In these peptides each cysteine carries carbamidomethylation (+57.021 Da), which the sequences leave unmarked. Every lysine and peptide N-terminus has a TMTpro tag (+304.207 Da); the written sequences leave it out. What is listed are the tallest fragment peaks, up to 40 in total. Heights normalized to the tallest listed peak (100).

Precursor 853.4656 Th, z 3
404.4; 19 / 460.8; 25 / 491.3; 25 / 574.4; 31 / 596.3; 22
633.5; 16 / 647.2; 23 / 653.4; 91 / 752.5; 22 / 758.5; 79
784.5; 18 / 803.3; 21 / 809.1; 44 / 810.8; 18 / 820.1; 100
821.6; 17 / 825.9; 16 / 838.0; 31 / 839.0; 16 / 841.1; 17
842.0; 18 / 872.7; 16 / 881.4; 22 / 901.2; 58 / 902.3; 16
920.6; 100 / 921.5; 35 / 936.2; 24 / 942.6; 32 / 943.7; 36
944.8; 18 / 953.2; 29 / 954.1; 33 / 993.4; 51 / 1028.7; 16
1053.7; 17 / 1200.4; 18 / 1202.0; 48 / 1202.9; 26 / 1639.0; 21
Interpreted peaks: b1 at 404.4, y9²⁺ at 460.8, b2 at 491.3, y5 at 596.3, y13²⁺ at 647.2, y6 at 653.4, y7 at 752.5, b5 at 758.5, b13²⁺ at 784.5, y16²⁺ at 809.1, b14²⁺ at 820.1, y18²⁺ at 901.2, y9 at 920.6, y9 isotope at 921.5, b7 at 942.6, b14 at 1639.0
Sequence: VSPGLPSPNLEN(+0.98)GAPAVGPVQPR
Reliability: moderate
Close rivals: VSPGLPSPN(+0.98)LENGAPAVGPVQPR [very low]
The fragments leave the site open.
Source protein: LIM domain-containing protein 1 (LIMD1, Q9UGP4)
Protein positions: 271-293

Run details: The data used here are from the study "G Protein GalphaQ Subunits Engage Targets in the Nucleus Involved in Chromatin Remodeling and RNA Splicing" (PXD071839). organism=Homo sapiens. Enzyme used for proteolysis: trypsin. Acquisition: CID on Orbitrap Fusion. Fragment tolerance: 0.5 m/z.